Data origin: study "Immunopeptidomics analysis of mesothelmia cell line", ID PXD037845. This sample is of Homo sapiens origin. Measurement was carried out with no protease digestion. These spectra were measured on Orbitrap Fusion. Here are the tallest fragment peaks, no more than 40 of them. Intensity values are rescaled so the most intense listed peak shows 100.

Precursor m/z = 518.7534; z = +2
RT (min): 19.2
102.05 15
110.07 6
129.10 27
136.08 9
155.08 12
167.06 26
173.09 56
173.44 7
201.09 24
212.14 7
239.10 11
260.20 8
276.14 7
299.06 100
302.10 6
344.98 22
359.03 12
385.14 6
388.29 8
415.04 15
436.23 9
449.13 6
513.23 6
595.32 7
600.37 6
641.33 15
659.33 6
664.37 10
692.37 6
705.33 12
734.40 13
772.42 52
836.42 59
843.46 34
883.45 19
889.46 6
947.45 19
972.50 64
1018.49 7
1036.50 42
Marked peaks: 173.09 is a2, 201.09 is b2, 260.20 is y2, 302.10 is internal-EGD, 388.29 is y3, 449.13 is internal-GDEM[Oxidation], 600.37 is y5-64, 664.37 is y5, 772.42 is y7-64, 836.42 is y7, 947.45 is y8-18, 1036.50 is precursor
Ranked matches:
* AEGDEM[Oxidation]KKL - 0.99
Modified residues: oxidation on M6; Matched intensity: 38%; Bonds covered: 4 of 8; Neutral mass: 1035.492 Da